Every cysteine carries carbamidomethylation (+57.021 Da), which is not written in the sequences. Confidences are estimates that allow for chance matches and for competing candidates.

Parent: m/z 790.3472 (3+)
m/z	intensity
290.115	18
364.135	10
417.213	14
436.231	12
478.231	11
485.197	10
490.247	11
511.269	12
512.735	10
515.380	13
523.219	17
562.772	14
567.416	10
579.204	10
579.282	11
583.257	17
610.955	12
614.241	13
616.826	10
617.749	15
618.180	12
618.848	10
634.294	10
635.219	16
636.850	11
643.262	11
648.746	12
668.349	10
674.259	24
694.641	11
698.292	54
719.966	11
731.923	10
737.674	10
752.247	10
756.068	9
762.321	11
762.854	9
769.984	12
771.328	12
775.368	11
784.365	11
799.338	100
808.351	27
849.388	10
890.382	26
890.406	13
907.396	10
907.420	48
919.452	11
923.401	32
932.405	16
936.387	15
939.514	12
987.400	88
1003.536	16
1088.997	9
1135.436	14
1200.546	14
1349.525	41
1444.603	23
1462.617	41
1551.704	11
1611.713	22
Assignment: TSYNLNDVLSQM(ox)GMTDM(ox)FGGR
Probability: 90%
Mods: oxidation on M12 and oxidation on M17 | Formula: C97H153N27O36S3 | Mass error: +2.7 ppm | Bonds covered: 9 of 20 | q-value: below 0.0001 | Measured neutral mass: 2368.020 Da
Fragment matches: 290.115 int. GMT, 436.231 y4, 478.231 int. SYNL, 485.197 y9-H2O^2, 579.282 b5, 583.257 y5, 634.294 y6-CH4SO, 698.292 y6, 799.338 y7, 808.351 b7, 890.382 b8-NH3, 907.420 b8, 923.401 y9-CH4SO, 987.400 y9, 1349.525 y12, 1444.603 y13-H2O, 1462.617 y13

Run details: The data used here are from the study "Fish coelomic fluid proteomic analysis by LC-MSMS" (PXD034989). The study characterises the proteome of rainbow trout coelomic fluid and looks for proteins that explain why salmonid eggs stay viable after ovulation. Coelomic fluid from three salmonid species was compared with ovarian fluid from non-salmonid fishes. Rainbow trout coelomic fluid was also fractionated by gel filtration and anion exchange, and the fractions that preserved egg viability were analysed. Proteins were proteolysed with trypsin. Source instrument: timsTOF Pro.